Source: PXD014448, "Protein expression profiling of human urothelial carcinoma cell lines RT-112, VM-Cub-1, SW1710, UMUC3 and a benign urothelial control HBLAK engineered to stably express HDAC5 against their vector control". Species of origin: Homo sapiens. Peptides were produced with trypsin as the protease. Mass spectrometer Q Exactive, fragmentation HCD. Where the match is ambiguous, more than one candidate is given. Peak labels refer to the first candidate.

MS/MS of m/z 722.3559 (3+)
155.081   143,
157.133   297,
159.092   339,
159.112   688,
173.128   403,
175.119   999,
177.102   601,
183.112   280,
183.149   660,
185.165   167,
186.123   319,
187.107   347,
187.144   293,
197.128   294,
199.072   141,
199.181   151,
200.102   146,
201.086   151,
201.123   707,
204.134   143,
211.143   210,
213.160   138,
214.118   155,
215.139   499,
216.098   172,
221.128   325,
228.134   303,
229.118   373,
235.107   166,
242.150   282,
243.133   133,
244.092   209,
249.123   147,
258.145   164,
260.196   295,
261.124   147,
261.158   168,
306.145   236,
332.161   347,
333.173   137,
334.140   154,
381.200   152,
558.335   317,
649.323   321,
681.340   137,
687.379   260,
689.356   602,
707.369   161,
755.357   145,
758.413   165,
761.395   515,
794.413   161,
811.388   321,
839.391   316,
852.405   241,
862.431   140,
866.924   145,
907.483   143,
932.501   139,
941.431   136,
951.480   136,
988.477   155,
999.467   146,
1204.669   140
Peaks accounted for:
mz,ion
839.391,y8
334.140,b2 +(+57.02)-FE
681.340,b5 +PIH
852.405,b7 +GN
999.467,b8 +F
866.924,b15^2
201.123,y2-17
332.161,b5-18^2
177.102,a1
306.145,a2
First choice: (+57.02)-FEPIHGNFLLTGAYDNTAK (0.40)
Observed mass: 2164.046 Da